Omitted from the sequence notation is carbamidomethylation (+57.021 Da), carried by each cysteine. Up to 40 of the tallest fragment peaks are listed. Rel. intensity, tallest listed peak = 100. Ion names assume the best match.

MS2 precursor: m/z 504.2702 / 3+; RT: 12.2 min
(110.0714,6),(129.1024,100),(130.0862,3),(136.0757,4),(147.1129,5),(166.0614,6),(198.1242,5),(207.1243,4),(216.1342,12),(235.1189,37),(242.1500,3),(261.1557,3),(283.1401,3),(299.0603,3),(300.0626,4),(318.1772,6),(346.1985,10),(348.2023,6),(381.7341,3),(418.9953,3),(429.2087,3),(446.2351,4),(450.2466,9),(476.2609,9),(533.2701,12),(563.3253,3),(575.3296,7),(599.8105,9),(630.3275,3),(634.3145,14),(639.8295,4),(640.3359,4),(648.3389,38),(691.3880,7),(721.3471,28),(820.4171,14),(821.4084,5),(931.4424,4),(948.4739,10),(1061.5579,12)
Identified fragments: 147.1129 y(1), 261.1557 y(2), 318.1772 y(3), 446.2351 y(4), 533.2701 y(5), 634.3145 y(6), 721.3471 y(7), 820.4171 y(8), 948.4739 y(9), 1061.5579 y(10), 599.8105 y(11)(2+), 648.3389 y(12)(2+), 216.1342 b(2), 450.2466 b(4), 563.3253 b(5), 691.3880 b(6), 346.1985 b(6)(2+), 129.1024 y(1)-H2O, 130.0862 y(1)-NH3, 429.2087 y(4)-NH3, 931.4424 y(9)-NH3, 639.8295 y(12)-NH3(2+), 198.1242 b(2)-H2O, 207.1243 internal PH-CO, 235.1189 internal PH, 242.1500 internal IQ, 348.2023 internal PHI, 476.2609 internal PHIQ, 575.3296 internal PHIQV, 110.0714 immonium H, 640.3359 y(12)-NH3(2+) M+1
Best hit: SKPHIQVSTSQGNK
Estimated confidence: confident
Lower-ranked matches: nothing close
Modified residues: none; Calculated mass: 1509.7900 Da; Error: -0.8 ppm; Explained intensity: 92%; From protein: Endoplasmic reticulum chaperone BIP (NEZAVI_LOCUS11032, A0A9P0HHD9); Protein positions: 123-136; Organism: Nezara viridula; Termini: one end was not made by the enzyme

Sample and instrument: Species sampled: Nezara viridula. Salivary glands from four mature females dissected, crushed and sonicated in extraction buffer; reduced, alkylated, cleaned up with a 2D Clean-Up Kit, digested in solution with trypsin; LC-MS/MS on Q Exactive Plus, positive ion mode. Conditions of this sample: material: salivary glands; sex and stage: mature female; extract: soluble protein extract, trypsin digest. Protease: trypsin. Instrument = Q Exactive Plus.